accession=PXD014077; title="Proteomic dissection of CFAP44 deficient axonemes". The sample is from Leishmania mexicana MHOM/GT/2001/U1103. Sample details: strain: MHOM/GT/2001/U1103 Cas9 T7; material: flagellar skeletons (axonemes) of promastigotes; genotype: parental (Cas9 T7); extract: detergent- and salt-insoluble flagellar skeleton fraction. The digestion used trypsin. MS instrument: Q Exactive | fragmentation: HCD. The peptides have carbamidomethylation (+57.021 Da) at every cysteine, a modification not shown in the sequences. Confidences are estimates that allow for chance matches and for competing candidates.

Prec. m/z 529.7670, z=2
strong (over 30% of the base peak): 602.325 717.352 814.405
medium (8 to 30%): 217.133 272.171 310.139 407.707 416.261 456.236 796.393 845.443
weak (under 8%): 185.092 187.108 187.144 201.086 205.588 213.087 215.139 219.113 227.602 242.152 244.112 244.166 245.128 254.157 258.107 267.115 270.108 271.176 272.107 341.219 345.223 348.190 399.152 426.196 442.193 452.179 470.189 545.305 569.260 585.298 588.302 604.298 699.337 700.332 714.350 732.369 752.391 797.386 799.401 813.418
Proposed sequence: FPPN(deam)GEAVAR (confidence 99%)
Modified residues: deamidation on N4
Theoretical neutral mass: 1057.5193 Da
Backbone bonds with an ion: 7 of 9
Organism: Leishmania mexicana
Residues whose order the peaks leave open: V8-R10
Peak labels:
| m/z | ion |
|---|---|
| 345.223 | y3+ |
| 416.261 | y4+ |
| 545.305 | y5+ |
| 602.325 | y6+ |
| 717.352 | y7+ |
| 814.405 | y8+ |
| 407.707 | y8++ |
| 456.236 | y9++ |
| 245.128 | b2+ |
| 585.298 | y6-NH3+ |
| 699.337 | y7-H2O+ |
| 700.332 | y7-NH3+ |
| 796.393 | y8-H2O+ |
| 797.386 | y8-NH3+ |
| 217.133 | a2+ |
| 185.092 | internal PN(deam)-CO |
| 201.086 | internal EA |
| 213.087 | internal PN(deam) |
| 242.152 | internal AVA |
| 258.107 | internal GEA |
| 270.108 | internal PN(deam)G |
| 310.139 | internal PPN(deam) |
| 399.152 | internal PN(deam)GE |
| 470.189 | internal PN(deam)GEA |
| 569.260 | internal PN(deam)GEAV |